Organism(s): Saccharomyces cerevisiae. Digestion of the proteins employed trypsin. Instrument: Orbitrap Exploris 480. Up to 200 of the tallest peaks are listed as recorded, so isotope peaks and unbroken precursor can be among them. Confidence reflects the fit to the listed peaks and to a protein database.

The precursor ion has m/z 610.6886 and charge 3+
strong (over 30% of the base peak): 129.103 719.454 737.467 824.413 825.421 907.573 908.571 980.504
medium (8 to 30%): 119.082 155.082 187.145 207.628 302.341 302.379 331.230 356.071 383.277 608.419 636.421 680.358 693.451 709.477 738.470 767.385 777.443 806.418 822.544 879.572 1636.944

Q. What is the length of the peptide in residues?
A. Peptide length = 18 residues.

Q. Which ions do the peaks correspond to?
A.
y8: 824.413
b9: 907.573
b7: 737.467
y8 isotope: 825.421
b9 isotope: 908.571
y10: 980.504
y1-H2O: 129.103
b7-H2O: 719.454
b3: 383.277
b6: 636.421
y7: 767.385
b7 isotope: 738.470
y6: 680.358
a9: 879.572
int PG: 155.082
y3: 331.230

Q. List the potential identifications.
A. LLRPGVTLGVGSSFDALK
Confidence: 99%

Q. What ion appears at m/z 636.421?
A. The peak at m/z 636.421 is the ion b6, which here means the first 6 residues (LLRPGV), charge 1+.

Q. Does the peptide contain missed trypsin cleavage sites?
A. Zero.

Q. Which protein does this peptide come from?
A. Non-selective voltage-gated ion channel 1 (POR1, P04840), residues 250 to 267.